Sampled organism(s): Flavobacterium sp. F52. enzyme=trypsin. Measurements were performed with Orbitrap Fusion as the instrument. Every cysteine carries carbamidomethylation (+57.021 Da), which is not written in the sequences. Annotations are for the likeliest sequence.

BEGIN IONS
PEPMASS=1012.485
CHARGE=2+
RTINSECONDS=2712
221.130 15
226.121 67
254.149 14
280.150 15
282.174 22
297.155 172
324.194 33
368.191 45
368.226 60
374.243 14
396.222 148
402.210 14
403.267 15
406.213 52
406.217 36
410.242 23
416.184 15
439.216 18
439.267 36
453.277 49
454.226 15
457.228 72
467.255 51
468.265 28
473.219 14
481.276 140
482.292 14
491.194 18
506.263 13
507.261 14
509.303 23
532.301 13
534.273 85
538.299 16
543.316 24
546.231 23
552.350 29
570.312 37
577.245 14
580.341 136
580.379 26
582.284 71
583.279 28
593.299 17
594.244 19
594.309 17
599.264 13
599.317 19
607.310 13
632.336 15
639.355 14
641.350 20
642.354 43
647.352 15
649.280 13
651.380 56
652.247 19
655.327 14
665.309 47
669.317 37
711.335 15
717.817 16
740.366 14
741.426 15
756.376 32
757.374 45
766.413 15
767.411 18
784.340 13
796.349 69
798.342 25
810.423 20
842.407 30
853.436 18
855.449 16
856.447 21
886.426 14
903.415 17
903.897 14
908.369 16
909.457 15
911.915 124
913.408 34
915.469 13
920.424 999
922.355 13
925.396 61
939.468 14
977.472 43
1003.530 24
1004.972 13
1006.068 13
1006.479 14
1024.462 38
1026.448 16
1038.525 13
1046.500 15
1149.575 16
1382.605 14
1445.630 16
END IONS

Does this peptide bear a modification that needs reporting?
Yes. Present: deamidation on N8.

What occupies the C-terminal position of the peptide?
Lysine, K.

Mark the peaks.
297.155 [internal PQA] | 396.222 [internal PQAV] | 406.213 [y3] | 410.242 [b4] | 481.276 [b5] | 534.273 [y4] | 552.350 [a6] | 580.341 [b6] | 582.284 [internal PQAVAN(+0.98)] | 651.380 [b7] | 665.309 [y5] | 766.413 [b8] | 796.349 [y6] | 853.436 [b9] | 908.369 [y7-17] | 911.915 [y16-17^2+] | 920.424 [y16^2+] | 925.396 [y7] | 1024.462 [y8]

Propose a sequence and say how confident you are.
ALPQAVAN(+0.98)SFVEMMQMQK
Est. probability: 0.98

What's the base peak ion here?
What appears at m/z 920.424 is y16^2+, namely the last 16 residues (PQAVANSFVEMMQMQK), charge 2+.

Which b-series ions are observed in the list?
b4, b5, b6, b7, b8 and b9.